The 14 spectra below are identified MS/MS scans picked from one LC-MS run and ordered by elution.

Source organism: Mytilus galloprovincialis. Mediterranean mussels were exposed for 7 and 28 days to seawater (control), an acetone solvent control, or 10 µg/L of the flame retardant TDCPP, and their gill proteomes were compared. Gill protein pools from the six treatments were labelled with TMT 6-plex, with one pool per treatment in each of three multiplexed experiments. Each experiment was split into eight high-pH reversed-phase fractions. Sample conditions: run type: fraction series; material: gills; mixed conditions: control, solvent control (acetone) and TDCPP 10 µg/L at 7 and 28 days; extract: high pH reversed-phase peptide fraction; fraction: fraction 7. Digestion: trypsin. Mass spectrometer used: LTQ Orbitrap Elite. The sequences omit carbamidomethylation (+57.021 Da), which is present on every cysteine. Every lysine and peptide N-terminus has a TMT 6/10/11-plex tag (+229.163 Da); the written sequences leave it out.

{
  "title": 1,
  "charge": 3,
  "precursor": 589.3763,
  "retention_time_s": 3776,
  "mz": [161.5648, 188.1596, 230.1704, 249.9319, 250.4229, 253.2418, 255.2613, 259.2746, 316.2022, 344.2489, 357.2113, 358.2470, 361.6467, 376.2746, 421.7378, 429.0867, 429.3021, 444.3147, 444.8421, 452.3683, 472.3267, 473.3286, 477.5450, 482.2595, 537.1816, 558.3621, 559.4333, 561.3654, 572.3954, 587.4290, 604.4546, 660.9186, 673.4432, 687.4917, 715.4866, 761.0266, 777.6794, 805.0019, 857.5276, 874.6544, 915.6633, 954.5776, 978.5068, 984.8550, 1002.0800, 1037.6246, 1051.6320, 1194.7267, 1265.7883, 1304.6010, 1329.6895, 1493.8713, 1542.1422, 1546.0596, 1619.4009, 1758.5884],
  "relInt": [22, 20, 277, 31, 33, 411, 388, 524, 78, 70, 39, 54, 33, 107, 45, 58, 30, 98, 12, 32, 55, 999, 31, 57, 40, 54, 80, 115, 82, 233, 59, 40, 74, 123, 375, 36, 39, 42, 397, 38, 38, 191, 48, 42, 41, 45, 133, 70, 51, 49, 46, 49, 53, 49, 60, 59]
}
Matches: {"KQPPPSTVPK": "99%"}
Matched intensity: 51%
Bond coverage: 8 of 9
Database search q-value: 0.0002
Neutral mass: 1765.107 Da
Marked peaks:
whole tag	230.1704
b2(2+)	358.2470
y1	376.2746
y2	473.3286
PPSTV internal	482.2595
a1	559.4333
y3	572.3954
b1	587.4290
y4	673.4432
a2	687.4917
b2	715.4866
y6	857.5276
y7	954.5776
y8	1051.6320
b7	1194.7267

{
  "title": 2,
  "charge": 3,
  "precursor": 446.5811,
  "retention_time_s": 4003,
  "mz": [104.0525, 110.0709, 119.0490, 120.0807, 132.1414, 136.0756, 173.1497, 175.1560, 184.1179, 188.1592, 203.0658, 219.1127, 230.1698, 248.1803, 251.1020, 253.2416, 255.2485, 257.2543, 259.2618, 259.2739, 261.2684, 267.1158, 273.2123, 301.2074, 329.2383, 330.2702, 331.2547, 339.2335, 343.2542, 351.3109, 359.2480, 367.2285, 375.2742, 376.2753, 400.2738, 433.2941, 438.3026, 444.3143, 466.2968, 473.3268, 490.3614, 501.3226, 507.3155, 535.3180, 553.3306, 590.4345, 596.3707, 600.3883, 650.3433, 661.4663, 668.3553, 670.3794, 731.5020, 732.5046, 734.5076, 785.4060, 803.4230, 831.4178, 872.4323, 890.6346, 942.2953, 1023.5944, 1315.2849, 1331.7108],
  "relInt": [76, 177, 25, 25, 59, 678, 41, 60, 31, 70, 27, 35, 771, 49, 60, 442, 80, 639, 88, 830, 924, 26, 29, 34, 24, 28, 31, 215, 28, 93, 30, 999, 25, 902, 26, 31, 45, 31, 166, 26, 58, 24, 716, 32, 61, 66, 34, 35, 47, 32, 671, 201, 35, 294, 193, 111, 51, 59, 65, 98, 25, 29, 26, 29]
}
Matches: {"HVSDYMK": "99%"}
Matched intensity: 56%
Bond coverage: 6 of 6
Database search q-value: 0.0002
Neutral mass: 1336.721 Da
Marked peaks:
immonium M	104.0525
immonium H	110.0709
immonium Y	136.0756
b1(2+)	184.1179
SD internal	203.0658
whole tag	230.1698
a1	339.2335
y1-17	359.2480
b1	367.2285
y1	376.2753
a2	438.3026
b2	466.2968
y2	507.3155
b3-18	535.3180
b3	553.3306
b4-18	650.3433
b4	668.3553
y3	670.3794
y4	785.4060
a5	803.4230
b5	831.4178
y5	872.4323

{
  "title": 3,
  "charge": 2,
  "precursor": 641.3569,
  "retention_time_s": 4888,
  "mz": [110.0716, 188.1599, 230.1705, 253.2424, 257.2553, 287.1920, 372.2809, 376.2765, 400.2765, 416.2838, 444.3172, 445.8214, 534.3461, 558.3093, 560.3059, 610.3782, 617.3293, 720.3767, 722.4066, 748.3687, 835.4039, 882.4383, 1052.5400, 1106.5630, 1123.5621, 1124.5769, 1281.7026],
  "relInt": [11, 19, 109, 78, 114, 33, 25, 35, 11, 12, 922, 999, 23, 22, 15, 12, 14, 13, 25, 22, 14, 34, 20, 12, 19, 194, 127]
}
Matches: {"GICGMSAK": "90%"}
Matched intensity: 17%
Bond coverage: 7 of 7
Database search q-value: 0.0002
Neutral mass: 1280.699 Da
Marked peaks:
whole tag	230.1705
b1	287.1920
a2	372.2809
y1	376.2765
b2	400.2765
y3	534.3461
b3	560.3059
b4	617.3293
a5	720.3767
y5	722.4066
b5	748.3687
b6	835.4039
y6	882.4383
precursor	1281.7026

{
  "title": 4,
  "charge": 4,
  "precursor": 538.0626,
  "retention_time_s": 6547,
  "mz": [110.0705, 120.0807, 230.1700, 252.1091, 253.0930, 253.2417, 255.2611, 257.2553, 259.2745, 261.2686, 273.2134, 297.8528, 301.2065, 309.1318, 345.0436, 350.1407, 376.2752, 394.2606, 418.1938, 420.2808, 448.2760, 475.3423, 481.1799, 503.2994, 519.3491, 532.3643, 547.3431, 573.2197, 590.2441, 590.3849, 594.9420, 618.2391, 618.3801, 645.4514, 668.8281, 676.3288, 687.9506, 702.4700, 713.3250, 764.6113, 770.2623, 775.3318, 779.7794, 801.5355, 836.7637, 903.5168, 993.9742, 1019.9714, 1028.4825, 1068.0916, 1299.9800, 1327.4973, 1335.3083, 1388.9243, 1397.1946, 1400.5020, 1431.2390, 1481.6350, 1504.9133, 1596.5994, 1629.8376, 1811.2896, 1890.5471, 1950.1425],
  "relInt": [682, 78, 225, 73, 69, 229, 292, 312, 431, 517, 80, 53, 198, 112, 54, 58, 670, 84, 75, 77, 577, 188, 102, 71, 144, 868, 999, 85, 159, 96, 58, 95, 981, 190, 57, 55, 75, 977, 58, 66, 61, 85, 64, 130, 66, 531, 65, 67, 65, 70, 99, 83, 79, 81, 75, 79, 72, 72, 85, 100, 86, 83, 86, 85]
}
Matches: {"AFVAIGDHNGHVGLGVK": "99%"}
Matched intensity: 63%
Bond coverage: 11 of 16
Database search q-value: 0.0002
Neutral mass: 2148.221 Da
Marked peaks:
immonium H	110.0705
immonium F	120.0807
whole tag	230.1700
HN internal	252.1091
DH internal	253.0930
a1	273.2134
b1	301.2065
HNG internal	309.1318
y1	376.2752
a2	420.2808
b2	448.2760
y2	475.3423
a3	519.3491
y3	532.3643
b3	547.3431
a4	590.3849
b4	618.3801
y4	645.4514
y5	702.4700
y6	801.5355
b7	903.5168

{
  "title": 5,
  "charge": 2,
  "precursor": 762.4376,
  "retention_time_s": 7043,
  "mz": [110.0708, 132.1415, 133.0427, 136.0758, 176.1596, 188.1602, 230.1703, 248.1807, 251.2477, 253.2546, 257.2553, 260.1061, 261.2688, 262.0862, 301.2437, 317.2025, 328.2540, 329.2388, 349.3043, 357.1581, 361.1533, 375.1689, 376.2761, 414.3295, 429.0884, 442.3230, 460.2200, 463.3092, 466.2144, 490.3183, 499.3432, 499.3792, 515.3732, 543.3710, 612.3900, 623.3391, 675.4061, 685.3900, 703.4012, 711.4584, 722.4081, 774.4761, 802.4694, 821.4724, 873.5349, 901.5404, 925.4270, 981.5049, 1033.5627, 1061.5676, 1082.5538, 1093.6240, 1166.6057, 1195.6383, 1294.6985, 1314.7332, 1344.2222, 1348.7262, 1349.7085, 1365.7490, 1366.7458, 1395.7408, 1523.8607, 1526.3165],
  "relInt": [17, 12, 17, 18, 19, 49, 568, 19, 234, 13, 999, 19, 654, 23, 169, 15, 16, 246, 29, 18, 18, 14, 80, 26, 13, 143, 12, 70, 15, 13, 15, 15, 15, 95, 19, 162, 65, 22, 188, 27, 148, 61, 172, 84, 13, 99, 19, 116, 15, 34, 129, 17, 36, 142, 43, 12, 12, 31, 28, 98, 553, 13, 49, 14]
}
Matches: {"VLTCVVCSK": "99%"}
Matched intensity: 48%
Bond coverage: 8 of 8
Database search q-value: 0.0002
Neutral mass: 1522.861 Da
Marked peaks:
immonium C(cam)	133.0427
whole tag	230.1703
a1	301.2437
b1	329.2388
LTC-18 internal	357.1581
TCV internal	361.1533
LTC internal	375.1689
y1	376.2761
a2	414.3295
b2	442.3230
TCVV internal	460.2200
y2	463.3092
a3	515.3732
b3	543.3710
y3	623.3391
a4	675.4061
b4-18	685.3900
b4	703.4012
y4	722.4081
a5	774.4761
b5	802.4694
y5	821.4724
b6	901.5404
y6	981.5049
b7	1061.5676
y7	1082.5538
y8	1195.6383
precursor	1523.8607

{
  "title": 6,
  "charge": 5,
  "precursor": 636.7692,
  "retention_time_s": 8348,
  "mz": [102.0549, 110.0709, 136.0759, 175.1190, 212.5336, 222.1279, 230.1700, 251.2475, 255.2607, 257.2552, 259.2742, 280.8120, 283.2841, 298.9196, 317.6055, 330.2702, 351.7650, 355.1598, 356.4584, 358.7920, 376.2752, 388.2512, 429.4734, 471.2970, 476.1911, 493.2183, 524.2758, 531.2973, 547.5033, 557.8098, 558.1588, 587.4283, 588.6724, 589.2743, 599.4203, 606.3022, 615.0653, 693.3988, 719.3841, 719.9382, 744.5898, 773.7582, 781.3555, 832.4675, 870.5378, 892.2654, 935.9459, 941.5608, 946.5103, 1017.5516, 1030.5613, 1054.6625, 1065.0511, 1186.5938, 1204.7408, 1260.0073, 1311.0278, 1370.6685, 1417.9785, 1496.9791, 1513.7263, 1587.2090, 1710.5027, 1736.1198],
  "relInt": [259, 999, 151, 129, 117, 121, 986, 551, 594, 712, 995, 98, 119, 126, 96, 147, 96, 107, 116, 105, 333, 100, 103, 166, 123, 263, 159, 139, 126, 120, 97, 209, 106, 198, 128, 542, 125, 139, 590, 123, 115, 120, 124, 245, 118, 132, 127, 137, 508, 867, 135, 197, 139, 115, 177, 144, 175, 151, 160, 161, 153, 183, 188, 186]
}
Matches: {"KPGEAIIEAAETHKANLIICGTR": "99%"}
Matched intensity: 43%
Bond coverage: 12 of 22
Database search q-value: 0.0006
Neutral mass: 3178.810 Da
Marked peaks:
immonium E	102.0549
immonium H	110.0709
y1	175.1190
whole tag	230.1700
PGEA internal	355.1598
b5(2+)	471.2970
y4-17	476.1911
y4	493.2183
b1	587.4283
y5-17	589.2743
y5	606.3022
y6	719.3841
b10(2+)	719.9382
y7	832.4675
b4	870.5378
y8	946.5103
y9	1017.5516
b6	1054.6625

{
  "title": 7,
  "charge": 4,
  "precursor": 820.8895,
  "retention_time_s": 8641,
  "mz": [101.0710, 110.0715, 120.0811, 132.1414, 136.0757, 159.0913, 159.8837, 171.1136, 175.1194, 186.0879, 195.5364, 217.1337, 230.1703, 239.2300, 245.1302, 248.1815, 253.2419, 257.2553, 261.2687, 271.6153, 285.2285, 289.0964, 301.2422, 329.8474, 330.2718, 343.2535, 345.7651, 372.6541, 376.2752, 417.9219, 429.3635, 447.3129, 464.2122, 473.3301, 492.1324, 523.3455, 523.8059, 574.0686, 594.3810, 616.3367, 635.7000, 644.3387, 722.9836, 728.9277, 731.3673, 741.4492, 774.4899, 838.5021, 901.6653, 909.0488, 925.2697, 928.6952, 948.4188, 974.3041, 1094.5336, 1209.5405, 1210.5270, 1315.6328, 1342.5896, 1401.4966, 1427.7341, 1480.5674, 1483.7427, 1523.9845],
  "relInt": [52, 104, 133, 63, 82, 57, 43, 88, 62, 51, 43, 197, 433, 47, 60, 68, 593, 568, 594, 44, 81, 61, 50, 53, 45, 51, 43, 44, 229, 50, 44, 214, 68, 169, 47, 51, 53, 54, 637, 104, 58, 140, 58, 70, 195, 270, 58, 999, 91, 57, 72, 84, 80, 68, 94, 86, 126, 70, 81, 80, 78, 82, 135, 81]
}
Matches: {"NYHSGCFNCSTCQIGLEGQPFFAK": "90%"}
Matched intensity: 43%
Bond coverage: 9 of 23
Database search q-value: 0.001
Neutral mass: 3279.529 Da
Marked peaks:
immonium Q	101.0710
immonium H	110.0715
immonium F	120.0811
immonium Y	136.0757
whole tag	230.1703
y1	376.2752
y2	447.3129
y3	594.3810
a3	616.3367
b3	644.3387
b4	731.3673
y4	741.4492
y5	838.5021
b6	948.4188
b8	1209.5405

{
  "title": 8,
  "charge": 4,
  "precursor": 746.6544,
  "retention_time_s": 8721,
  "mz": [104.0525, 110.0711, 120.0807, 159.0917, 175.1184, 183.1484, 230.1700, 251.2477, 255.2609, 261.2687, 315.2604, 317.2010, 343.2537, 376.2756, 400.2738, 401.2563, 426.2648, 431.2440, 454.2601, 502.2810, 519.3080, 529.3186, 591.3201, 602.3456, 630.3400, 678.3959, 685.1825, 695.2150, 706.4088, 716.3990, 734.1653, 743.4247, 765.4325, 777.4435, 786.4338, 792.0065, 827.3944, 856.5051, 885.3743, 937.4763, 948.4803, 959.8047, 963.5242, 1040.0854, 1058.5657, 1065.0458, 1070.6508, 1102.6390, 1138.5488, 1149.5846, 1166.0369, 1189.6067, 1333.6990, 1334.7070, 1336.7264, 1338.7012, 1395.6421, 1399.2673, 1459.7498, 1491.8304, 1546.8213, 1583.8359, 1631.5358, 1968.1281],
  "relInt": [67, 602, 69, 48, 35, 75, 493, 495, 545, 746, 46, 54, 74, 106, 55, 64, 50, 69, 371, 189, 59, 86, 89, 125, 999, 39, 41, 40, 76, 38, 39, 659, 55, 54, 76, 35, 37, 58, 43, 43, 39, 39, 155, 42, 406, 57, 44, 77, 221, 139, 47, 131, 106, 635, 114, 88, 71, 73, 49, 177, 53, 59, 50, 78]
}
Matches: {"SGGAQLLSDMIVSKGGSGDSQKSS": "99%"}
Matched intensity: 38%
Bond coverage: 12 of 23
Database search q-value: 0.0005
Neutral mass: 2982.588 Da
Marked peaks:
immonium M	104.0525
whole tag	230.1700
b1	317.2010
b3	431.2440
b4	502.2810
a5	602.3456
b5	630.3400
y4	678.3959
b6	743.4247
y5	765.4325
b7	856.5051
y7	937.4763
y15(2+)	963.5242
b9	1058.5657
y10	1138.5488
b10	1189.6067
Likely co-fragmented peptide: LGEWAGLCK (2+, m/z 746.42): y1 376.2756, b2 400.2738, b3 529.3186, y4 706.4088, y5 777.4435, b5 786.4338, y8 1149.5846

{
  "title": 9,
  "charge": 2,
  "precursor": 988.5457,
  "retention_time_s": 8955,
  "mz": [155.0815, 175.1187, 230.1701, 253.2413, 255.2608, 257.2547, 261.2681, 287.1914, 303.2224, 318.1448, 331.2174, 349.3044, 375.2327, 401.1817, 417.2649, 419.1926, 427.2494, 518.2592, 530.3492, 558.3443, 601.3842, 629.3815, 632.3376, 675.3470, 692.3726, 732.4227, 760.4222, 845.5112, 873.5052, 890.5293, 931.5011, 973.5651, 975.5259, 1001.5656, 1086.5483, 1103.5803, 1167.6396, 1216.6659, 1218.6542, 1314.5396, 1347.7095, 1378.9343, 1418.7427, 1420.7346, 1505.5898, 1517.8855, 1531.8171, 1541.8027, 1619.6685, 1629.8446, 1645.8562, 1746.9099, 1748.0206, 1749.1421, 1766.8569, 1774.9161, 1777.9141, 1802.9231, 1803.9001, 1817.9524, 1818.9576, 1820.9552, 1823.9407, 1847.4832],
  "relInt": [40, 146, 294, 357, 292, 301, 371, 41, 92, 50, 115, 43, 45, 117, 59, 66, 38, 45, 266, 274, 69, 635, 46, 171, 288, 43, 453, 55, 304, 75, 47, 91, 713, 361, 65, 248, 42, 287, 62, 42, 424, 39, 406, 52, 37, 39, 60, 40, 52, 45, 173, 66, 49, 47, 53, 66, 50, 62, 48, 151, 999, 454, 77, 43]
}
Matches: {"TNLAMLQPSVPGYTVR": "99%"}
Matched intensity: 60%
Bond coverage: 10 of 15
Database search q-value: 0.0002
Neutral mass: 1975.077 Da
Marked peaks:
PG internal	155.0815
y1	175.1187
whole tag	230.1701
a1	303.2224
PGY internal	318.1448
b1	331.2174
y3	375.2327
a2	417.2649
PGYT internal	419.1926
b2-18	427.2494
PGYTV internal	518.2592
a3	530.3492
b3	558.3443
a4	601.3842
b4	629.3815
y6-17	675.3470
y6	692.3726
a5	732.4227
b5	760.4222
a6	845.5112
b6	873.5052
a7	973.5651
y9	975.5259
b7	1001.5656
y10-17	1086.5483
y10	1103.5803
b9-18	1167.6396
y11	1216.6659
y12	1347.7095
y13	1418.7427
y14	1531.8171
y15	1645.8562

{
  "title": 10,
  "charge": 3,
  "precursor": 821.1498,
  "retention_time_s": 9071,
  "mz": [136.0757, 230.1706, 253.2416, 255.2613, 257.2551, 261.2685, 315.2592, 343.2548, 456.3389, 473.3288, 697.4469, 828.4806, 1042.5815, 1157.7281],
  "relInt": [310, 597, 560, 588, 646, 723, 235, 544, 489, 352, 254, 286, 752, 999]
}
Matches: {"LIPSGMVDYVPTEKPK": "90%"}
Matched intensity: 66%
Bond coverage: 7 of 15
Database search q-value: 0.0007
Neutral mass: 2460.428 Da
Marked peaks:
immonium Y	136.0757
whole tag	230.1706
a1	315.2592
b1	343.2548
b2	456.3389
y2	473.3288
b5	697.4469
b6	828.4806
b8	1042.5815
y6	1157.7281

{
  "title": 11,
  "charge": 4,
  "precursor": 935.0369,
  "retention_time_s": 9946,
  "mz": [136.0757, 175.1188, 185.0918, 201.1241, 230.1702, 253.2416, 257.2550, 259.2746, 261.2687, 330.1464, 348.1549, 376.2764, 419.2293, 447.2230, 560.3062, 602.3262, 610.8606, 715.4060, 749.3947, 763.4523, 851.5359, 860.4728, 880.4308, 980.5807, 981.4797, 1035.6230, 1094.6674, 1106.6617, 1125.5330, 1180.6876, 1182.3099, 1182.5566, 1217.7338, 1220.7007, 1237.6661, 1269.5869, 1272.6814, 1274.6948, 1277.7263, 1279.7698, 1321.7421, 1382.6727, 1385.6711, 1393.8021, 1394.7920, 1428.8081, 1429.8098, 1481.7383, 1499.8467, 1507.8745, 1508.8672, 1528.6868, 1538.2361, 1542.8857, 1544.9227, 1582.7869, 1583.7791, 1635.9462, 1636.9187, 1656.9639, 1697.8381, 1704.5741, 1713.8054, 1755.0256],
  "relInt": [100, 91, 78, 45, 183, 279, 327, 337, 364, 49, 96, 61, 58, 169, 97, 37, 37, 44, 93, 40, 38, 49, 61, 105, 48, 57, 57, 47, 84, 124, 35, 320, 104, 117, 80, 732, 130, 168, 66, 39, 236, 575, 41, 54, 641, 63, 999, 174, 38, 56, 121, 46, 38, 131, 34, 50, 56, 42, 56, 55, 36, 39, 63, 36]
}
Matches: {"KYTEISVDLQPSYVIIPDKGYYTK": "99%"}
Matched intensity: 36%
Bond coverage: 13 of 23
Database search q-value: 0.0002
Neutral mass: 3736.118 Da
Marked peaks:
immonium Y	136.0757
whole tag	230.1702
PSY-18 internal	330.1464
PSY internal	348.1549
y1	376.2764
PSYV internal	447.2230
PSYVI internal	560.3062
y8(2+)	715.4060
b3	851.5359
y5	860.4728
b4	980.5807
b6	1180.6876
y6	1217.7338
b7	1279.7698
b8	1394.7920
y8	1429.8098
b9	1507.8745
y9	1542.8857
b10	1635.9462
y11	1755.0256

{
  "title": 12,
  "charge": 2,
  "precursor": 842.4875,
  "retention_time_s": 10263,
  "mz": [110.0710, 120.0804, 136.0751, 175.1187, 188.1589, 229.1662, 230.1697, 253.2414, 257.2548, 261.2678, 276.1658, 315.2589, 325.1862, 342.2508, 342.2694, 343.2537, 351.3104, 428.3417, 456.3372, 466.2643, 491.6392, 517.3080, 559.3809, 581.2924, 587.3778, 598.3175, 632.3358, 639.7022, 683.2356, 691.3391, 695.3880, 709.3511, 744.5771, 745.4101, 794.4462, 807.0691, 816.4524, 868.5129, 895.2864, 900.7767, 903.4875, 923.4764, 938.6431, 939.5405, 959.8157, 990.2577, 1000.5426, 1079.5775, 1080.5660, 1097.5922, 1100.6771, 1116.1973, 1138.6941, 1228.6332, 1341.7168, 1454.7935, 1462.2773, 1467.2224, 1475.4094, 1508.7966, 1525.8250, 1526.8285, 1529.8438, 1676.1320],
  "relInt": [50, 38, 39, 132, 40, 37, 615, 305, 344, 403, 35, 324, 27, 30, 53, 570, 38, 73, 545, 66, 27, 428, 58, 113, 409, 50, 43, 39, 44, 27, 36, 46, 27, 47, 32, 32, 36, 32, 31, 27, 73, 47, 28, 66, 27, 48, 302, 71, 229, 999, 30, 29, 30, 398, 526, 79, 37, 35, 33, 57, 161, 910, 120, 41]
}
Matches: {"IIMPPSALDQLTR": "99%"}
Matched intensity: 63%
Bond coverage: 10 of 12
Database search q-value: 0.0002
Neutral mass: 1682.960 Da
Marked peaks:
y1	175.1187
whole tag	230.1697
y2	276.1658
a1	315.2589
b1	343.2537
a2	428.3417
b2	456.3372
PPSAL internal	466.2643
y4	517.3080
a3	559.3809
PPSALD internal	581.2924
b3	587.3778
y5	632.3358
y7	816.4524
b6	868.5129
y8	903.4875
y9	1000.5426
y10-18	1079.5775
y10-17	1080.5660
y10	1097.5922
y11	1228.6332
y12	1341.7168

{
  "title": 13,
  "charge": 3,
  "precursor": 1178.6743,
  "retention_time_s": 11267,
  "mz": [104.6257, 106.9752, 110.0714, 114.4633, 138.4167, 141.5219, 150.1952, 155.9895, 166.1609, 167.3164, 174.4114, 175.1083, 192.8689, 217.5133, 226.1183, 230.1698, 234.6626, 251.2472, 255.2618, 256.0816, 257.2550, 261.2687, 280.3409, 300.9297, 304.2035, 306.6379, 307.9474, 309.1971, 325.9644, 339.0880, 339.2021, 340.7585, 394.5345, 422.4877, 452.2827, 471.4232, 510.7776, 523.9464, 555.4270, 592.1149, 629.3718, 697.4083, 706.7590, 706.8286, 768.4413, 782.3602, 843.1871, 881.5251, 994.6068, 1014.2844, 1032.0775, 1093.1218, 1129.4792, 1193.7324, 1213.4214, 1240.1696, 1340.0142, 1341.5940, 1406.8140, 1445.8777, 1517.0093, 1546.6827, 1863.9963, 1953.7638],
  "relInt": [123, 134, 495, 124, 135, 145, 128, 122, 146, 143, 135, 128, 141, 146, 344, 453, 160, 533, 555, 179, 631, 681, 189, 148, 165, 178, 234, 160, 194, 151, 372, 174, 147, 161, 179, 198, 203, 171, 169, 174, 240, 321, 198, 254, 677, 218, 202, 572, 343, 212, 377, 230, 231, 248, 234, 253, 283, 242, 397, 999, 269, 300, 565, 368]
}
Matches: {"TITKDELFTIEDSHPQIILIAYTGK": "90%"}
Matched intensity: 28%
Bond coverage: 6 of 24
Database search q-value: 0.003
Neutral mass: 3533.001 Da
Marked peaks:
immonium H	110.0714
whole tag	230.1698
PQI internal	339.2021
PQII internal	452.2827
y4	697.4083
y5	768.4413
y6	881.5251
y7	994.6068
b8	1406.8140
y11	1445.8777

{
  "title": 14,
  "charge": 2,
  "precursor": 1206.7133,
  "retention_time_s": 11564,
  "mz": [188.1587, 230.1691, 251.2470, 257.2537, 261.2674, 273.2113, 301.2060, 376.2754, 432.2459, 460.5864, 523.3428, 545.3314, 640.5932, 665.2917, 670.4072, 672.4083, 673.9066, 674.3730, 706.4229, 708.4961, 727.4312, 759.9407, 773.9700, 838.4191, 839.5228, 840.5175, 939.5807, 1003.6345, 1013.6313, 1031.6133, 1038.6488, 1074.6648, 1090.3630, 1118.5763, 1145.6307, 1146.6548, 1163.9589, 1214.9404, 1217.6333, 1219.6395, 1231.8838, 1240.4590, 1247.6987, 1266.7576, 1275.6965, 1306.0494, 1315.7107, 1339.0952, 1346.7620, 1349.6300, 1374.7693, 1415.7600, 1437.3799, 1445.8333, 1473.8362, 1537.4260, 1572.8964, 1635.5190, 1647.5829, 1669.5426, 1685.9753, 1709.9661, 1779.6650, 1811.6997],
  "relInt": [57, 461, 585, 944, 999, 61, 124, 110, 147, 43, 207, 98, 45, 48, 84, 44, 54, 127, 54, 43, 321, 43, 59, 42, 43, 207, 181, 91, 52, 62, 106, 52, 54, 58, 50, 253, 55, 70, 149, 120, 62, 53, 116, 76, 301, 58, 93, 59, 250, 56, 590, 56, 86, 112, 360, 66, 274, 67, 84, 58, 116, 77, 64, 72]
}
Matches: {"AMIEKDEVVVIGFFK": "99%"}
Matched intensity: 51%
Bond coverage: 14 of 14
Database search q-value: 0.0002
Neutral mass: 2411.412 Da
Marked peaks:
whole tag	230.1691
a1	273.2113
b1	301.2060
y1	376.2754
b2	432.2459
y2	523.3428
b3	545.3314
y3	670.4072
b4	674.3730
y4	727.4312
y5	840.5175
y6	939.5807
a5	1003.6345
b5-18	1013.6313
b5	1031.6133
y7	1038.6488
b6	1146.6548
a7	1247.6987
y9	1266.7576
b7	1275.6965
a8	1346.7620
b8	1374.7693
a9	1445.8333
b9	1473.8362
b10	1572.8964
b11	1685.9753